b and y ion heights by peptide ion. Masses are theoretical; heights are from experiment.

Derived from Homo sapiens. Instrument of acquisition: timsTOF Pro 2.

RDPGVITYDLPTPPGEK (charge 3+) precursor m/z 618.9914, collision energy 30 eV
```
314.6687/92.7 "y6^2+"
426.2096/32.9 "b4"
525.2780/48.8 "b5"
527.2824/74.4 "y5"
628.3301/61.6 "y6"
638.3621/57.3 "b6"
713.3723/100.0 "b13^2+"
725.3828/91.5 "y7"
739.4097/34.8 "b7"
743.8930/23.2 "y14^2+"
761.8986/13.4 "b14^2+"
838.4669/50.6 "y8"
854.9307/31.7 "b16^2+"
953.4938/65.2 "y9"
1017.5000/38.4 "b9"
1116.5571/21.9 "y10"
1130.5841/50.0 "b10"
1328.6844/37.8 "b12"
```

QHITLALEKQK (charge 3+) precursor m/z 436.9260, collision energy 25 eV
```
275.1714/61.3 "y2"
358.7187/83.9 "y6^2+"
379.2088/23.7 "b3"
522.3266/49.5 "y9^2+"
532.3090/52.7 "y4"
593.3406/28.0 "b5"
645.3930/54.3 "y5"
664.3777/24.7 "b6"
716.4301/100.0 "y6"
829.5142/49.5 "y7"
930.5619/46.2 "y8"
1034.5994/27.4 "b9"
```

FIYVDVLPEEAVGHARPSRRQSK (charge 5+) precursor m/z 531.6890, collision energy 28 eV
```
424.2231/66.7 "b3"
523.2915/46.7 "b4"
638.3184/49.3 "b5"
640.3582/80.0 "y11^2+"
674.4056/55.3 "y5"
689.8923/52.0 "y12^2+"
725.4109/55.3 "y13^2+"
737.3868/100.0 "b6"
785.4010/75.3 "b14^2+"
789.9322/72.0 "y14^2+"
850.4709/54.0 "b7"
854.4535/18.0 "y15^2+"
858.4904/44.7 "y7"
902.9799/56.0 "y16^2+"
```

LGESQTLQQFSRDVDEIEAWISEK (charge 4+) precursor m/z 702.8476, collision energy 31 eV
```
276.1554/17.0 "y2"
363.1874/33.3 "y3"
367.1976/16.0 "y6^2+"
387.1874/20.7 "b4"
431.7189/43.3 "y7^2+"
476.2715/50.7 "y4"
515.2460/19.7 "b5"
616.2937/29.7 "b6"
662.3508/64.4 "y5"
729.3777/18.7 "b7"
733.3879/100.0 "y6"
745.8654/49.3 "b13^2+"
795.3939/16.7 "y13^2+"
795.3995/35.3 "b14^2+"
838.9099/33.0 "y14^2+"
852.9130/46.7 "b15^2+"
857.4363/27.7 "b8"
862.4305/46.0 "y7"
912.4442/31.3 "y15^2+"
917.4343/47.3 "b16^2+"
973.9763/26.7 "b17^2+"
975.5146/29.0 "y8"
976.4734/24.0 "y16^2+"
985.4949/24.0 "b9"
1038.4977/15.7 "b18^2+"
1040.5027/23.7 "y17^2+"
1074.0162/50.7 "b19^2+"
1104.5571/27.3 "y9"
1219.5841/3.3 "y10"
1219.5953/14.3 "b11"
1319.6353/15.7 "y22^2+"
1375.6964/15.3 "b12"
```